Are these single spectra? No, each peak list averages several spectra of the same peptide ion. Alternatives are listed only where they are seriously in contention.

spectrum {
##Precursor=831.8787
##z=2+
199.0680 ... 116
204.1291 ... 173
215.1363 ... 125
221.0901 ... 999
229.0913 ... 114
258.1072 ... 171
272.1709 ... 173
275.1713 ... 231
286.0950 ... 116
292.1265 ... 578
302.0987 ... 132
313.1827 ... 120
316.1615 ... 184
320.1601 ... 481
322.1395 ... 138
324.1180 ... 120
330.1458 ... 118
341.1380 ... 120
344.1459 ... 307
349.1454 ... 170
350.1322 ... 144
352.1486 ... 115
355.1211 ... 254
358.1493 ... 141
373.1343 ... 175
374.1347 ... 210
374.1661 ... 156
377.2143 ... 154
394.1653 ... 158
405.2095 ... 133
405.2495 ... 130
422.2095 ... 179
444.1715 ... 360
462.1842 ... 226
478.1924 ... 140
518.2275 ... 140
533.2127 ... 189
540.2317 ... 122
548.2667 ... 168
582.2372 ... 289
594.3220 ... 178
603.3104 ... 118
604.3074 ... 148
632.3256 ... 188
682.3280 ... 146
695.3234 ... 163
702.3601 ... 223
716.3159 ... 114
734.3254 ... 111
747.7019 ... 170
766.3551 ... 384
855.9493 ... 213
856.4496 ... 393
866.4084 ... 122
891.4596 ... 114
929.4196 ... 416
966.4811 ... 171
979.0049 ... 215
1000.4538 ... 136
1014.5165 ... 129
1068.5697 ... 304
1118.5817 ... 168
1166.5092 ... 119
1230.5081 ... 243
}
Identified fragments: y2 204.1291, y3 275.1713, y4 422.2095, y5 582.2372, y6 695.3234, y7 766.3551, y8 929.4196, y9 1000.4538, y11 1230.5081, b2 221.0901, b3 320.1601, b5 548.2667, b7 734.3254, y7-CH4SO 702.3601, y11-CH4SO 1166.5092, b7-H2O 716.3159, int(DDA) 302.0987, int(LDD) 344.1459, int(DAY) 350.1322
Candidate: YGVLDDAYALC[+57.0215]M[+15.9949]AGK, 99%
Modified residues: carbamidomethylation on C11 and oxidation on M12 | Formula: C72H111N17O24S2 | Monoisotopic mass: 1661.7429 Da | Cleavages seen: 12 of 14

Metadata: Sample organism: Zea mays. Ions fragmented via CID.